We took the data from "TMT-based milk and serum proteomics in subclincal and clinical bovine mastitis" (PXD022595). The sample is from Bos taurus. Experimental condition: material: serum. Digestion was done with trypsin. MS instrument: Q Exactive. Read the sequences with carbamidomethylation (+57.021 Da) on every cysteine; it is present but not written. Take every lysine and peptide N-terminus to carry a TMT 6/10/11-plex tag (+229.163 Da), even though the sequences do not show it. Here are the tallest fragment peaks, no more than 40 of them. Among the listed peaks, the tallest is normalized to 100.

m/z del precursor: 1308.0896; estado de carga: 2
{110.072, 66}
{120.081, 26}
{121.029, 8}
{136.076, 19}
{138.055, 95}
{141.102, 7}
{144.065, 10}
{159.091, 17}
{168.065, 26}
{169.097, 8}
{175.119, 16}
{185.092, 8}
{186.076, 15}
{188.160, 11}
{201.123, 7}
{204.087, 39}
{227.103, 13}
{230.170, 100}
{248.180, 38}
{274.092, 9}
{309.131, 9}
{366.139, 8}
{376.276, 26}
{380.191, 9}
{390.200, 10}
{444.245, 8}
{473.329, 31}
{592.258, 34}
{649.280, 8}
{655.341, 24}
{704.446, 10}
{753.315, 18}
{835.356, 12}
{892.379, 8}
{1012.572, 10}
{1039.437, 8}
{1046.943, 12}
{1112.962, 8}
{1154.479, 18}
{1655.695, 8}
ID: CSDGWGFDATTLDEHGNMLFL
Probability correct: 90%
Modified residues: only the fixed ones | Monoisotopic mass: 2614.1671 Da | Mass error: -0.9 ppm | Share of listed intensity explained: 39% | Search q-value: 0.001 | Species: Bos taurus | Neutral mass: 2614.165 Da | Order not shown by the fragments: S2-D3, F7-D8, A9-N17, M18-L21
Assignments: 390.20 = b1 +C, 592.26 = b3 +SD, 649.28 = b4 +G, 835.36 = b5 +W, 892.38 = b6 +G, 1154.48 = b8 +FD, 1046.94 = b17++, 309.13 = int HGN, 110.07 = imm. H, 120.08 = imm. F, 159.09 = imm. W, 230.17 = tag ion